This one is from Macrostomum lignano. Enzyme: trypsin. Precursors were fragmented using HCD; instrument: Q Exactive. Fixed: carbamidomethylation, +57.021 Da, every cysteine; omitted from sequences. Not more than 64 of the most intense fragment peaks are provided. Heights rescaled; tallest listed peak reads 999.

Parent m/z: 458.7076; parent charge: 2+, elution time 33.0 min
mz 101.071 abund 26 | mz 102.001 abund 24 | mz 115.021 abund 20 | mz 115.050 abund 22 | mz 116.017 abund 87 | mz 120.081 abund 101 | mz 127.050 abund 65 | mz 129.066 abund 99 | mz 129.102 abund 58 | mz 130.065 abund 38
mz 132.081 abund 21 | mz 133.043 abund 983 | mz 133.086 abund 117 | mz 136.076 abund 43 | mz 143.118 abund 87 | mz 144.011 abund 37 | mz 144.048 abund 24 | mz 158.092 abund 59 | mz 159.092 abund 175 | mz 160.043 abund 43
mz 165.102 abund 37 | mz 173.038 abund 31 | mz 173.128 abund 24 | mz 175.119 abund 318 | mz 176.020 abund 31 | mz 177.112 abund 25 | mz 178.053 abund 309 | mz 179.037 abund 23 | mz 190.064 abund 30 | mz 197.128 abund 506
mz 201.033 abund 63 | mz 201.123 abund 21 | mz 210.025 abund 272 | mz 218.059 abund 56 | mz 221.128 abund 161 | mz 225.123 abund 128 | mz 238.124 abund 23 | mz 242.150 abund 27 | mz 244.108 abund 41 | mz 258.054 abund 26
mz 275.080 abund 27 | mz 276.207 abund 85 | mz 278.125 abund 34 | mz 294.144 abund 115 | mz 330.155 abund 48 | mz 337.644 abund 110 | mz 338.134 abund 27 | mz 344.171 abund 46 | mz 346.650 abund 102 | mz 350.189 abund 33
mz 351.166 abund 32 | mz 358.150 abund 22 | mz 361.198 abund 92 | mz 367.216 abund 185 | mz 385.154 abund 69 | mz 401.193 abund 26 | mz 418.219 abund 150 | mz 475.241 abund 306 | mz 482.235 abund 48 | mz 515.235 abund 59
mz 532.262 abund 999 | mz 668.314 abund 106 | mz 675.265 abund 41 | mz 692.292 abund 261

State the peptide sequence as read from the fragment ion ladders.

A precursor at m/z 458.7076 with charge 2+ means a neutral mass of 915.401 Da.

Reading from the C-terminal end, the y series starts at water plus a proton (19.018):
y1 175.119: +156.101 = R
y2 361.198: +186.079 = W
y3 418.219: +57.021 = G
y4 475.241: +57.022 = G
y5 532.262: +57.021 = G
y6 692.292: +160.030 = C(+57.02)
Difference between MH+ and the last y ion: 224.12 = a stretch that the mass alone does not identify

For the b series, read from the N-terminus and start from a proton (1.007):
b 225.123: +224.116 = a stretch that the mass alone does not identify
b 385.154: +160.031 = C(+57.02)

Reading, N- to C-terminus: <gap 224.116>CGGGWR (unresolved stretches are given as masses).

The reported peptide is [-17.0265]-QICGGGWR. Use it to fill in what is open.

224.116: [-17.0265]-QI, 224.116 by calculation
Whole peptide: calculated 915.402 Da, measured 915.401.

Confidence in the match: near certain
Annotated peaks: Imm-Q 101.071, internal GG 115.050, Imm-C(cam) 133.043, y1-NH3 158.092, Imm-W 159.092, y1 175.119, internal CG-CO 190.064, a2 197.128, internal CG 218.059, b2 225.123, y4^2+ 238.124, internal GW 244.108, internal CGG 275.080, y6-NH3^2+ 338.134, y2-NH3 344.171, y6^2+ 346.650, internal GGGW 358.150, y2 361.198, b3 385.154, y3-NH3 401.193, y3 418.219, y4 475.241, y5-NH3 515.235, y5 532.262, y6-NH3 675.265, y6 692.292